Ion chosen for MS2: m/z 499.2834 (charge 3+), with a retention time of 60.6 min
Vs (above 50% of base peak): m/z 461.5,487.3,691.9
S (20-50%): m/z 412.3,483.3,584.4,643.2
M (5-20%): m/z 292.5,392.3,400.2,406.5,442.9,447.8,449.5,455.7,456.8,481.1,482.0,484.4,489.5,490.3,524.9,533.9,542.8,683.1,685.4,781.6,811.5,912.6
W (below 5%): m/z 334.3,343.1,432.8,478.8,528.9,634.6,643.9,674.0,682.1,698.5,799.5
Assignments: 334.3 b7-H2O²⁺, 406.5 y7²⁺, 442.9 y12³⁺, 456.8 y8²⁺ or b9²⁺, 584.4 b6, 685.4 b7, 698.5 y6, 811.5 y7, 912.6 y8
Possible identities:
1. GIDIGQTLIGMHIK - about even
Observed mass: 1494.828 Da

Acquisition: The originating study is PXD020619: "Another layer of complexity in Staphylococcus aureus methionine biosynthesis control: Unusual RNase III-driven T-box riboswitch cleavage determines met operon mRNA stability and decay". Origin (species): Staphylococcus aureus subsp. aureus str. Newman. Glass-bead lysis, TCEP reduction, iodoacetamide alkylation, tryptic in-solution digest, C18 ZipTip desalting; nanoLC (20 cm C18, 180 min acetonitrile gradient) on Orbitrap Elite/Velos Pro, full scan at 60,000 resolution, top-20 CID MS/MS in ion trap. Protease: trypsin. Fragmented by CID. Low-resolution MS/MS; allow 0.5 m/z on fragment masses.